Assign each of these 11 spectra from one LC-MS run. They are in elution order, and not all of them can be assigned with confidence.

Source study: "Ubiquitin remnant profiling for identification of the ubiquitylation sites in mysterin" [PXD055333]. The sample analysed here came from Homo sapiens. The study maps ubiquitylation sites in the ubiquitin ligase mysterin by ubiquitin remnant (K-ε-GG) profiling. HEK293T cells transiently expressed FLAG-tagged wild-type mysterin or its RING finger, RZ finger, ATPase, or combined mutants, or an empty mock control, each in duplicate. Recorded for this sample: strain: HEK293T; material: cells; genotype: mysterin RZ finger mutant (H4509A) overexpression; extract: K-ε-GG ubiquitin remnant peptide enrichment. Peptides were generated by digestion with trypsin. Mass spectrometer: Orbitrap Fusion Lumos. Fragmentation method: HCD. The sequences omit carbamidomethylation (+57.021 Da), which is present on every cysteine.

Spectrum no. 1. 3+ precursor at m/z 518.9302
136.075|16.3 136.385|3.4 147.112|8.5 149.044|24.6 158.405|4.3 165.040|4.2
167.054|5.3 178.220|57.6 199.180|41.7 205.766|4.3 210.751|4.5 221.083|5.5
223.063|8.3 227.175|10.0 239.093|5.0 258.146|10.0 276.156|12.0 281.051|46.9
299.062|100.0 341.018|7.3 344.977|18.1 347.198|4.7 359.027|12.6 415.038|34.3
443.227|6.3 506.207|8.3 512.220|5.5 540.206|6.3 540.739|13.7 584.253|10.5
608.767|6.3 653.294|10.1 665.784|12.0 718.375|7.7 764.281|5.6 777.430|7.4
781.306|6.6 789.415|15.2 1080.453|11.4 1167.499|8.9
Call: AEHDSILAEK(+114.04)AEK - 90%
Formula: C65H107N19O25; Monoisotopic mass: 1553.7685 Da; Precursor mass error: +0.1 ppm; Cleavages seen: 7 of 12; From protein: Threonine--tRNA ligase 1, cytoplasmic (TARS1, P26639); Residues whose order the peaks leave open: A1-S5, E9-K10
Annotated peaks:
789.415	y6
276.156	y2
653.294	b6
258.146	y2-H2O
147.112	y1
718.375	y5
540.206	b5
347.198	y3

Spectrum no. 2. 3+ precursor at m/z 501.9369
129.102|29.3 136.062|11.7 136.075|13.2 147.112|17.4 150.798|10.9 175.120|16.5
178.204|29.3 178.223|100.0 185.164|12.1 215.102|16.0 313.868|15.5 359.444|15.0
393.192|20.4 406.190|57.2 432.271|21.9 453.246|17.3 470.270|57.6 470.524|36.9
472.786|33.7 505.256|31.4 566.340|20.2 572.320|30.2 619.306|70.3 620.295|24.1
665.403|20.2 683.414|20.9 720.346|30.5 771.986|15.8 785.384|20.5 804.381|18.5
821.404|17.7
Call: EK(+114.04)VLVTTNVCAR - 99%
Formula: C62H110N20O21S; Monoisotopic mass: 1502.7875 Da; Precursor mass error: +0.9 ppm; Cleavages seen: 6 of 11; Residues whose order the peaks leave open: E1-V5, C10-A11
Annotated peaks:
619.306	y5
406.190	y3
505.256	y4
720.346	y6
683.414	b5
566.340	b4-H2O
665.403	b5-H2O
804.381	y7-NH3
821.404	y7
453.246	b3-H2O
175.120	y1

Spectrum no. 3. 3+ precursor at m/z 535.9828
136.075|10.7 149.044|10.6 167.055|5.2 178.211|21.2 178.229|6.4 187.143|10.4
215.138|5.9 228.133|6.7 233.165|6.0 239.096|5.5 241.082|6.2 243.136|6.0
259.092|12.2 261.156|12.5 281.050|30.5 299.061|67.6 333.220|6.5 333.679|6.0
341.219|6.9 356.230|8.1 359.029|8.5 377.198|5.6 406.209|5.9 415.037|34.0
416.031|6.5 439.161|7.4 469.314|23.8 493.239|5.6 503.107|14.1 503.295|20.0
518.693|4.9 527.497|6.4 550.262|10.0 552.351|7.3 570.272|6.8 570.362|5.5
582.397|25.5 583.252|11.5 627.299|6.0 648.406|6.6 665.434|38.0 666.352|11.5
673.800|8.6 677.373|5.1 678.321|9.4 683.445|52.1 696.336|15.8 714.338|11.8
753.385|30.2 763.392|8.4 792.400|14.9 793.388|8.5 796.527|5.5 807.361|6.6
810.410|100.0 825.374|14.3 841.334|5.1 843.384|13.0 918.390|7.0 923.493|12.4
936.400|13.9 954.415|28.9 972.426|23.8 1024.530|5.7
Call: KNILLTIGSYK(+114.04)NK - 65%; KNILLTIGSYKNK(+114.04) - 30%
From protein: Multifunctional protein CAD (CAD, P27708)
Annotated peaks (first sequence):
810.410	y6
683.445	b6
665.434	b6-H2O
753.385	y5
582.397	b5
469.314	b4
503.295	y3
792.400	y6-H2O
261.156	y2
923.493	y7
666.352	y4
136.075	immonium Y
187.143	internal LT-CO
550.262	internal GSYK(+114.04)
793.388	y6-NH3
356.230	b3
341.219	internal NIL
228.133	internal NI
333.220	b6-H2O^2
333.679	y4^2
406.209	internal YK(+114.04)
215.138	internal LT
1024.530	y8
377.198	y5^2
493.239	internal SYK(+114.04)
796.527	b7

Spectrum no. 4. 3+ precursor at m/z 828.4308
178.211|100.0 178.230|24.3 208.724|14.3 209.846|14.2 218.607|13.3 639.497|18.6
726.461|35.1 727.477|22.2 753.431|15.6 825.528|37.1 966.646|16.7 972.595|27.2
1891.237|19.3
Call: AISHEHSPSDLEAHFVPLVK(+114.04)R - 60%
Annotated peaks:
825.528	y6
726.461	y5
972.595	y7

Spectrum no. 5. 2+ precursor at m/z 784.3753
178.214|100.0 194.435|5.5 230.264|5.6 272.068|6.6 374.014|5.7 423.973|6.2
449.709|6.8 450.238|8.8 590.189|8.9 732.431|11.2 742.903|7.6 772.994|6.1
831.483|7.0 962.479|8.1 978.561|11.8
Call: (+42.01)-SCGNEFVETLK(+114.04)K - 85%
Formula: C66H106N18O24S; Monoisotopic mass: 1566.7348 Da; Precursor mass error: +0.8 ppm; Cleavages seen: 3 of 11; From protein: HAUS augmin-like complex subunit 3 (HAUS3, Q68CZ6); Residues whose order the peaks leave open: S1-E5, E8-K12
Annotated peaks:
978.561	y7
732.431	y5
590.189	b5
831.483	y6
272.068	b2-H2O

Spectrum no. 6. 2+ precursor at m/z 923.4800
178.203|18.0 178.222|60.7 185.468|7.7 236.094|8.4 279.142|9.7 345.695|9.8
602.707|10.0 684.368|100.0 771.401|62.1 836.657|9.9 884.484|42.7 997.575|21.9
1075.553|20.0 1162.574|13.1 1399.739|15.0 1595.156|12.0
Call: FIGECK(+114.04)ILSPPDISR - 90%
Formula: C81H132N22O25S; Monoisotopic mass: 1844.9455 Da; Precursor mass error: -0.0 ppm; Cleavages seen: 5 of 14; From protein: E3 ubiquitin-protein ligase RNF213 (RNF213, Q63HN8); Residues whose order the peaks leave open: F1-E4, C5-K6, P10-R15
Annotated peaks:
684.368	y6
771.401	y7
884.484	y8
997.575	y9
1075.553	b8
1399.739	y11

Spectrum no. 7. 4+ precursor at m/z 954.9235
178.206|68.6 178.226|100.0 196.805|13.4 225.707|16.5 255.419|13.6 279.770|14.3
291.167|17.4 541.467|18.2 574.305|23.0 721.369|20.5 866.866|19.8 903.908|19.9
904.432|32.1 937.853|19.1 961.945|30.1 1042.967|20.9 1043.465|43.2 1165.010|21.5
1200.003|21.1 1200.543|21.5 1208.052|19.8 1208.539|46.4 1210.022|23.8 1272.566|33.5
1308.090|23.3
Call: IK(+114.04)QCLEDSDAGASNEYDSSPAAWNKEDFPWSGK - 55%; IKQCLEDSDAGASNEYDSSPAAWNK(+114.04)EDFPWSGK - 5%
Annotated peaks (first sequence):
1043.465	y18^2 iso1
574.305	y5
1042.967	y18^2
721.369	y6
903.908	y16^2
1208.052	y21^2
866.866	b15^2
291.167	y3

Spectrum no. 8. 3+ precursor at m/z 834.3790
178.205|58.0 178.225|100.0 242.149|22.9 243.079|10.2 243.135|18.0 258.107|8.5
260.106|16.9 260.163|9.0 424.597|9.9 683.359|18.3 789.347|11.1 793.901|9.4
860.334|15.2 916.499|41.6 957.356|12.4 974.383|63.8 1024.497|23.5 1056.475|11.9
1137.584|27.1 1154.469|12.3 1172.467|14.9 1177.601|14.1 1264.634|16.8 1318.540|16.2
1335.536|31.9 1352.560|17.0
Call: MQNHGYENPTYK(+114.04)YLEQMQI - 90%
Formula: C109H161N29O35S2; Monoisotopic mass: 2500.1151 Da; Precursor mass error: +0.0 ppm; Cleavages seen: 7 of 18; From protein: Amyloid beta precursor like protein 2 (APLP2, Q06481); Residues whose order the peaks leave open: M1-Q2, N3-E7, P9-T10, Y13-M17, Q18-I19
Annotated peaks:
974.383	b8
1335.536	b11
242.149	y2-H2O
243.135	y2-NH3
260.106	b2
1318.540	b11-NH3
860.334	b7
1172.467	b10
957.356	b8-NH3
1154.469	b10-H2O
789.347	b12^2
243.079	b2-NH3
260.163	y2
Further peaks fit a co-eluting peptide: EGAFSNFPISEETIK, charge 2, m/z 834.91; its peaks: b3 258.107, y8 916.499, y10 1177.601, y11 1264.634

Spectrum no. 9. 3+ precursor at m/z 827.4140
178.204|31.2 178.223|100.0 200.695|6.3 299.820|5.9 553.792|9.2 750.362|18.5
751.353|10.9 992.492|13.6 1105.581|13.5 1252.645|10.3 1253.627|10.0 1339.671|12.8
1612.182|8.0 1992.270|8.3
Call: QPPSDAALTM(+15.99)LSFIK(+114.04)SNCTLR - 90%
Formula: C105H174N30O35S2; Monoisotopic mass: 2479.2199 Da; Precursor mass error: +0.1 ppm; Cleavages seen: 5 of 20; From protein: E3 ubiquitin-protein ligase RNF213 (RNF213, Q63HN8); Residues whose order the peaks leave open: Q1-L11, S16-R21
Annotated peaks:
750.362	y6
992.492	y7
1105.581	y8
1339.671	y10
1252.645	y9

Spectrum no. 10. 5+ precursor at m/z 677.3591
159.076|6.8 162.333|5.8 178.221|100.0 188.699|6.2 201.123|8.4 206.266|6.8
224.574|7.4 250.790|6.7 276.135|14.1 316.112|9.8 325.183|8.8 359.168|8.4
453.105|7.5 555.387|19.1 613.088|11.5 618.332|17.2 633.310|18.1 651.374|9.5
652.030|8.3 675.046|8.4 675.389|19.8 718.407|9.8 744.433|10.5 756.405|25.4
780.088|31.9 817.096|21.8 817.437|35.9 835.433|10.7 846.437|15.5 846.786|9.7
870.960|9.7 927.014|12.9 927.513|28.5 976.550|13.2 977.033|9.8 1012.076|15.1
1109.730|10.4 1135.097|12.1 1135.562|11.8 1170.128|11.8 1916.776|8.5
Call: AAFQSLLDAQADEAVLDHPDLK(+114.04)HIDPVVLK - 80%; AAFQSLLDAQADEAVLDHPDLKHIDPVVLK(+114.04) - 5%
From protein: COMM domain-containing protein 3 (COMMD3, Q9UBI1)
Annotated peaks (first sequence):
780.088	y20^3
927.513	y15^2 iso1
756.405	y19^3
555.387	y5
618.332	b6
846.437	b8
1012.076	y17^2
976.550	y16^2
927.014	y15^2
744.433	y12^2
316.112	internal ADE
651.374	y16^3
675.046	y17^3

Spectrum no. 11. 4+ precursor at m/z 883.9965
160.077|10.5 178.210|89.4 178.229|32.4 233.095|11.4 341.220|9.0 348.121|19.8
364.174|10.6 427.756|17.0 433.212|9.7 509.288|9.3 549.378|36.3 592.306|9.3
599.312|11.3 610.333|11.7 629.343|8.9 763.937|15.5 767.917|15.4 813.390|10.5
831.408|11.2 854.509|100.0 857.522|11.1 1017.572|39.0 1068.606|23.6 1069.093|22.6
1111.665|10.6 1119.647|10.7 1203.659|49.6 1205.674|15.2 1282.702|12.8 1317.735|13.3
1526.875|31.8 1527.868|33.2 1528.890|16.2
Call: MTDLTSSIPKPLLPVGNK(+114.04)PLIWYPLNLLER - 55%
Annotated peaks:
854.509	y7
1203.659	y9
1017.572	y8
549.378	internal PKPLL
1527.868	y26-H2O^2
1526.875	y12
1068.606	y17^2
348.121	b3
427.756	y7^2
763.937	y12^2
610.333	internal PVGNK(+114.04)
233.095	b2
509.288	y8^2
341.220	internal LNL